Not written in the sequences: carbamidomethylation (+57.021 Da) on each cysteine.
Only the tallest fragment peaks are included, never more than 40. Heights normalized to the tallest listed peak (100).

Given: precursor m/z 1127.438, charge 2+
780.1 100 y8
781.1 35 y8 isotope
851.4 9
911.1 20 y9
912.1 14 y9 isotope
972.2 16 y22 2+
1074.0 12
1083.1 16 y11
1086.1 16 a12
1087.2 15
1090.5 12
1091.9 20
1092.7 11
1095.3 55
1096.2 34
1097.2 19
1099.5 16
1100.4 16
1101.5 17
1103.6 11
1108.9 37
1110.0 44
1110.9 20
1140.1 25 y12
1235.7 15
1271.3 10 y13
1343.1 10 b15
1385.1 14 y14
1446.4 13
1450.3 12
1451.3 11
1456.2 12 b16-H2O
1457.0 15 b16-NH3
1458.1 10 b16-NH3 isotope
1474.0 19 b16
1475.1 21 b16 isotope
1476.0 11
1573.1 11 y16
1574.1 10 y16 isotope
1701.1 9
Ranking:
  M(ox)YGGGAGAGMNMGGDMPGGDYSGK [0.85]
  MYGGGAGAGM(ox)NMGGDMPGGDYSGK [0.05]
The peaks do not settle the modification site.
Formula: C90H136N26O34S4; Theoretical neutral mass: 2252.8595 Da; Matched intensity: 47%

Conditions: Proteins were digested with trypsin. The experiment used CID for fragmentation. MS2 resolution: low (0.5 m/z tolerance).